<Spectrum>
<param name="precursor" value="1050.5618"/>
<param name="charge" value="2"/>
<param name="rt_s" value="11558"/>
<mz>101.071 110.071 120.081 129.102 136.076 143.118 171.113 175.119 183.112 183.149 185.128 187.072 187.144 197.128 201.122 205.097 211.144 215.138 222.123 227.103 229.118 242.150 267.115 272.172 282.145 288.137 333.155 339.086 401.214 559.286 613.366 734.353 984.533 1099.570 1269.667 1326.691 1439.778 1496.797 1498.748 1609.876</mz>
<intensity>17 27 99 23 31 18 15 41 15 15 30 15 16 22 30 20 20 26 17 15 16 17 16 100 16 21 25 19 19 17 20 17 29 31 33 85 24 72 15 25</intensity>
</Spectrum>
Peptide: ASFGQLGLGGIDEEIVLEPR
Match probability: 99%
PTMs: none
Calculated mass: 2099.0899 Da
Mass error: +9.1 ppm
Share of listed intensity explained: 68%
Cleavages seen: 11 of 19
Stretches of unproven order: A1-Q5, G10-I11, E13-I15, V16-L17
Identified fragments:
y2 272.172
immonium F 120.081
y12 1326.691
y14 1496.797
y1 175.119
y11 1269.667
y9 1099.570
int ID-CO 201.122
y8 984.533
y15 1609.876
int FGQ 333.155
y13 1439.778
b3-H2O 288.137
y5 613.366
int FG 205.097
y3 401.214
int LG-CO 143.118
immonium Q 101.071
int QL 242.150
int ID 229.118
int LG 171.113
int EP 227.103

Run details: The sample was prepared from Homo sapiens. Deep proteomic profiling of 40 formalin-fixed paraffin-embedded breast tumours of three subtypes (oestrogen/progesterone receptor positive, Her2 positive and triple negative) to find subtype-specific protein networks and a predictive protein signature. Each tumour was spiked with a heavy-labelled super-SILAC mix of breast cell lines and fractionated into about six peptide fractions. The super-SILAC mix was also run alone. Sample details: material: breast tumour tissue (FFPE) spiked with super-SILAC mix. Fragmentation: HCD.